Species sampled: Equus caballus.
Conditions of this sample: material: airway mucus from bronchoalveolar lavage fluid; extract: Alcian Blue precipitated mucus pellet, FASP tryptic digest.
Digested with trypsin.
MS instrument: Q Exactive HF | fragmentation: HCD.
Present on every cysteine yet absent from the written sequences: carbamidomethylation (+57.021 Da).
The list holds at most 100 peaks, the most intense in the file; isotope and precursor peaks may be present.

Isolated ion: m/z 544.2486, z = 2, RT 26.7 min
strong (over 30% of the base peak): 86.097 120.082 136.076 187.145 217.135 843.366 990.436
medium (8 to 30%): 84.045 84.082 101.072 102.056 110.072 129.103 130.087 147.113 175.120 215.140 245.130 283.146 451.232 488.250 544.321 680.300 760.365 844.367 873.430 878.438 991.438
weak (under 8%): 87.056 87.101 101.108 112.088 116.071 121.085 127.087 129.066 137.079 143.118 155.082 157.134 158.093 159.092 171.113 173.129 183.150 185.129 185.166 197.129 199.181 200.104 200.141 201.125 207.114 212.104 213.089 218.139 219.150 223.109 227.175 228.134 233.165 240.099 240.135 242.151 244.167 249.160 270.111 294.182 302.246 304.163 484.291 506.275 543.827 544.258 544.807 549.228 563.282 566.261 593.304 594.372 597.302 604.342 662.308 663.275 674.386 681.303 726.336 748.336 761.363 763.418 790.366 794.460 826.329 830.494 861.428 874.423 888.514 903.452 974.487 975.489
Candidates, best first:
  PFYNDFER (very high, 99%)
Molecular formula: C51H66N12O15
Calculated mass: 1086.4771 Da
Precursor error: +5.1 ppm
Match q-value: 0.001
Protein: Polyunsaturated fatty acid 5-lipoxygenase (ALOX5, F6PM70)
Species: Equus caballus
Assigned peaks: 217.135 -> a2+; 843.366 -> y6+; 120.082 -> F immonium; 990.436 -> y7+; 136.076 -> Y immonium; 175.120 -> y1+; 245.130 -> b2+; 680.300 -> y5+; 451.232 -> y3+; 844.367 -> y6+ isotope; 991.438 -> y7+ isotope; 84.045 -> E-H2O immonium; 102.056 -> E immonium; 87.056 -> N immonium; 566.261 -> y4+; 663.275 -> y5-NH3+; 158.093 -> y1-NH3+; 681.303 -> y5+ isotope; 137.079 -> Y immonium isotope; 218.139 -> a2+ isotope; 549.228 -> y4-NH3+; 121.085 -> F immonium isotope; 304.163 -> y2+; 112.088 -> R-NH3 immonium